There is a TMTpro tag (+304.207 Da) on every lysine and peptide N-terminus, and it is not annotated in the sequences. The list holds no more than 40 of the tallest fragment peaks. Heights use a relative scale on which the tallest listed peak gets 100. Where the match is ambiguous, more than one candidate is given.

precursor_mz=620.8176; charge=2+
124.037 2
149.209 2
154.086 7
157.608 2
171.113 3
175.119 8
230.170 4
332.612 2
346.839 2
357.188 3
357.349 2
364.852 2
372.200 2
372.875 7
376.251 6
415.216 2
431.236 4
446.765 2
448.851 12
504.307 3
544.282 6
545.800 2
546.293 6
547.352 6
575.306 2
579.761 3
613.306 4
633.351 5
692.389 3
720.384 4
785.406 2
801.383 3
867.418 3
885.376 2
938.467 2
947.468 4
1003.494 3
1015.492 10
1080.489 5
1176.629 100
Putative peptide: AAGESM(ox)AQR, probable
Chemical formula: C43[13C]7H86N14[15N]2O18S
Calculated monoisotopic mass: 1239.6202 Da
Intensity explained: 17%
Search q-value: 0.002
Protein: Oligoribonuclease, mitochondrial (Rexo2, Q9D8S4)
Residues: 34-42
Species: Mus musculus
Precursor neutral mass: 1239.621 Da
Residues the ladder does not order: A2-G3, A7-Q8
Peak assignments: 175.119 = y1+ +R, 376.251 = b1+ +A, 504.307 = b3+ +AG, 633.351 = b4+ +E, 720.384 = b5+ +S, 867.418 = b6+ +M(ox), 357.188 = y3-NH3+, 544.282 = y5-CH4SO+, 801.383 = y8-CH4SO+, 692.389 = a5+

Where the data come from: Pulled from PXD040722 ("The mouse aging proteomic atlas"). Species of origin: Mus musculus. Experimental condition: strain: C57BL/6J; genotype: wild type; mixed in run: ages 6, 15, 24 and 30 months. Proteins were proteolysed with trypsin. Instrument of acquisition: Orbitrap Fusion Lumos.